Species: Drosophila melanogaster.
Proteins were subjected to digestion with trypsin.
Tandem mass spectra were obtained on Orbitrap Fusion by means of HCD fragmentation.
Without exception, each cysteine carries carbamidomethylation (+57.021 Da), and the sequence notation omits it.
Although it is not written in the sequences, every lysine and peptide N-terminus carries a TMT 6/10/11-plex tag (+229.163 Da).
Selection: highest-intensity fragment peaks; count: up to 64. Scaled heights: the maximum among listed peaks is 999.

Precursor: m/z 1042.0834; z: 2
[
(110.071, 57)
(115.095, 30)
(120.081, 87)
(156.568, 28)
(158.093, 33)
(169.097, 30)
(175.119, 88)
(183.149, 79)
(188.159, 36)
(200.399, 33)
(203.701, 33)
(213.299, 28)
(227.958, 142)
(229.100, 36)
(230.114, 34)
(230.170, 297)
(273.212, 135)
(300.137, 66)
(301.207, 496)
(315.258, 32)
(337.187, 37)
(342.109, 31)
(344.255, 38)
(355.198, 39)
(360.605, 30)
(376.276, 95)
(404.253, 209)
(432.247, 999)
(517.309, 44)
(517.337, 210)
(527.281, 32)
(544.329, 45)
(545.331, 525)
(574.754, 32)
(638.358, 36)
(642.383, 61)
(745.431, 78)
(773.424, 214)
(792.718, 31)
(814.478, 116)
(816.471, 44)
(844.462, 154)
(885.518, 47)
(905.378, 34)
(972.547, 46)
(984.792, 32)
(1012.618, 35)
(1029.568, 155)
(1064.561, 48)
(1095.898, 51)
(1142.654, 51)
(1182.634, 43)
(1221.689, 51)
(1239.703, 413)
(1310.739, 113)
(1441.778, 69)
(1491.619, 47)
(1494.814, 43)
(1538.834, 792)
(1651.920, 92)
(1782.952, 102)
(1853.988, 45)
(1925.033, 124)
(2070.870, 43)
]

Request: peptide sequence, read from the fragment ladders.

Given a precursor m/z of 1042.0834 and a charge of 2+, the neutral mass equals 2082.152 Da.

Reading from the C-terminal end, the y series starts at water plus a proton (19.018):
y1 175.119: +156.101 = R
y(n) 517.309: +342.190 = tentatively R + W, order unknown
y(n) 814.478: +297.169 = a gap of unknown composition
y(n) 885.518: +71.040 = A
y(n) 972.547: +87.029 = S
y(n) 1029.568: +57.021 = G
y(n) 1142.654: +113.086 = L/I
y(n) 1239.703: +97.049 = P
y(n) 1310.739: +71.036 = A
y(n) 1441.778: +131.039 = M
y(n) 1538.834: +97.056 = P
y(n) 1651.920: +113.086 = L/I
y(n) 1782.952: +131.032 = M
Last y -> MH+ (whole peptide): 300.21 = A with the terminal +229.16

The b ladder begins at 1.007 (a proton) and is read from the N-terminus:
b1 301.207: +300.200 = A with the terminal +229.16
b2 432.247: +131.040 = M
b3 545.331: +113.084 = L/I
b4 642.383: +97.052 = P
b5 773.424: +131.041 = M
b6 844.462: +71.038 = A

From these steps alone: AMLPMAPLGSA[297.169][342.190]R. Leu and Ile weigh the same, so both are written L.

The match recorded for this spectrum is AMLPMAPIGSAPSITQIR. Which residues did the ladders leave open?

297.169: PSI, 297.169 by calculation
342.190: TQI, 342.190 by calculation
Its calculated mass is 2082.153 Da, and the precursor gives 2082.152.

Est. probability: 0.99
Explained peaks: 175.119 is y1, 517.309 is y4, 814.478 is y7, 885.518 is y8, 972.547 is y9, 1029.568 is y10, 1142.654 is y11, 1239.703 is y12, 1310.739 is y13, 1441.778 is y14, 1538.834 is y15, 1651.920 is y16, 1782.952 is y17, 301.207 is b1, 432.247 is b2, 545.331 is b3, 642.383 is b4, 773.424 is b5, 844.462 is b6, 158.093 is y1-NH3, 1221.689 is y12-H2O, 273.212 is a1, 404.253 is a2, 517.337 is a3, 745.431 is a5, 816.471 is a6, 169.097 is int. AP, 229.100 is int. PM, 230.114 is int. TQ, 300.137 is int. PMA, 355.198 is int. PIGS, 527.281 is int. PSITQ, 230.170 is whole tag